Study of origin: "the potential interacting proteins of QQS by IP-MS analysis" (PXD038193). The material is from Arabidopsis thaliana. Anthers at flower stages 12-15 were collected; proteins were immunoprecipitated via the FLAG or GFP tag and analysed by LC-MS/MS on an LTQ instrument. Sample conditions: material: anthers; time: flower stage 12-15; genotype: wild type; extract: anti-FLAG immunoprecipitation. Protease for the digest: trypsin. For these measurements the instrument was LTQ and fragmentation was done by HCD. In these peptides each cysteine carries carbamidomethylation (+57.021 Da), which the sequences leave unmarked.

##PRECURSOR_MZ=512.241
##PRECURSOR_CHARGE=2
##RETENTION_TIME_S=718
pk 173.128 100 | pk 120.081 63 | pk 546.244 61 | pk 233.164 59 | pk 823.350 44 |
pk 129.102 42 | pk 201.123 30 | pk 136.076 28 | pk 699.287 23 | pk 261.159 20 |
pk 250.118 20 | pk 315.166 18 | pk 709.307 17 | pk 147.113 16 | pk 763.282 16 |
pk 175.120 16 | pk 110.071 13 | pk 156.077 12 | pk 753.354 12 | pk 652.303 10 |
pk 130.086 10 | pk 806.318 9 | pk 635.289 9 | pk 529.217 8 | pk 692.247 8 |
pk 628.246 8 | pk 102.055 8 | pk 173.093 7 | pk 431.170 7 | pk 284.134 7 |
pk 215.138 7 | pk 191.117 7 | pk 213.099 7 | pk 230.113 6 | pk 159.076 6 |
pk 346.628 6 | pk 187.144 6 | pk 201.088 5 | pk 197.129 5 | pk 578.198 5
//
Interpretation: SINYPNCR, strong
Modified residues: only the fixed ones; Formula: C42H66N14O14S; Calculated mass: 1022.4604 Da; Backbone bonds with an ion: 4 of 7; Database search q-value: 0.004; Cleavage: one end was not made by the enzyme
Fragment assignments: 175.120 (y1) | 546.244 (y4) | 709.307 (y5) | 823.350 (y6) | 201.123 (b2) | 315.166 (b3) | 529.217 (y4-NH3) | 806.318 (y6-NH3) | 173.128 (a2) | 136.076 (immonium Y)